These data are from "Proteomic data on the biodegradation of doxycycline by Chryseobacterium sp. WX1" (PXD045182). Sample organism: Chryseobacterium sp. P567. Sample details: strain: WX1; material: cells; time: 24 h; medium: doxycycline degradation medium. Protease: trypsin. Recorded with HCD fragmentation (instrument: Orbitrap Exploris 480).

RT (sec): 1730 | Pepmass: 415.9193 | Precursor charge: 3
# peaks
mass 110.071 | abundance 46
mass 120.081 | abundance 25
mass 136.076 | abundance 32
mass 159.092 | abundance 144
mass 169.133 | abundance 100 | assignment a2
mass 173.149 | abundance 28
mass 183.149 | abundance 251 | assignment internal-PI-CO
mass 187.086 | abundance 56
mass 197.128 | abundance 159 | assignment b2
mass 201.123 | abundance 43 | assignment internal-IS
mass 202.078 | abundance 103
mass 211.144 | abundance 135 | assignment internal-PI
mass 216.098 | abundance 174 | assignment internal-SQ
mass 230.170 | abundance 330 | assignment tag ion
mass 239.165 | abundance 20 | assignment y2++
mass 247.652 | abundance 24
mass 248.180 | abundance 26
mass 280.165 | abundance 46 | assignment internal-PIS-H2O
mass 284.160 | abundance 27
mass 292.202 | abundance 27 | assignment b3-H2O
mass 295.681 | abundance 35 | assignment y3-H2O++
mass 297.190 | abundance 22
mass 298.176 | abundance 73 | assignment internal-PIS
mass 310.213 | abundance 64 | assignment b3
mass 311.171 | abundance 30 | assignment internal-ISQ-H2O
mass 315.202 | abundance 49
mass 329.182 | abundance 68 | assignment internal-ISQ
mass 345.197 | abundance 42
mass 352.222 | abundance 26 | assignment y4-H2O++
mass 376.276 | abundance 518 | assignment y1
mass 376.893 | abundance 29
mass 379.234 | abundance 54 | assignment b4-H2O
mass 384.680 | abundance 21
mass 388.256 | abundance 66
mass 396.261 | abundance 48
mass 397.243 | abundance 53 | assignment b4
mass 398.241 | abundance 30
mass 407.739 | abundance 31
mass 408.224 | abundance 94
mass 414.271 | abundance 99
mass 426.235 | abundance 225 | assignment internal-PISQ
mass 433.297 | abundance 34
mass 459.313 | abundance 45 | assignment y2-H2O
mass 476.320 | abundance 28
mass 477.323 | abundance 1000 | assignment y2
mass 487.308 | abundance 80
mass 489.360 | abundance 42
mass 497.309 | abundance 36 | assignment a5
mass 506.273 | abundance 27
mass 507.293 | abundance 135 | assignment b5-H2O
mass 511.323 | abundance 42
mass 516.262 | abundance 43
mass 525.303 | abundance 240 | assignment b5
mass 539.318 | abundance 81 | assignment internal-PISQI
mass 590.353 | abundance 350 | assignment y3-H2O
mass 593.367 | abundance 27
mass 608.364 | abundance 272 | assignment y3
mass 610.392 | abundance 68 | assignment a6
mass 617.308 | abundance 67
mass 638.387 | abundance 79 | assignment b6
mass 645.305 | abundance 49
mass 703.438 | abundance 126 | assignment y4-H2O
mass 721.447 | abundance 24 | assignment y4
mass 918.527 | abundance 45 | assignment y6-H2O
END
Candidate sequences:
1) VPISQIMTK[TMT6plex] - firm
PTMs: a TMT 6/10/11-plex tag on K9; Elemental formula: C53[13C]4H101N12[15N]O15S; Mass error: -0.4 ppm; Matched intensity: 77%; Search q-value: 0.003; From protein: CBS domain-containing protein (EU348_01205, A0A411DHM5); Residues: 5-13; Neutral mass: 1244.736 Da; Residues the ladder does not order: V1-P2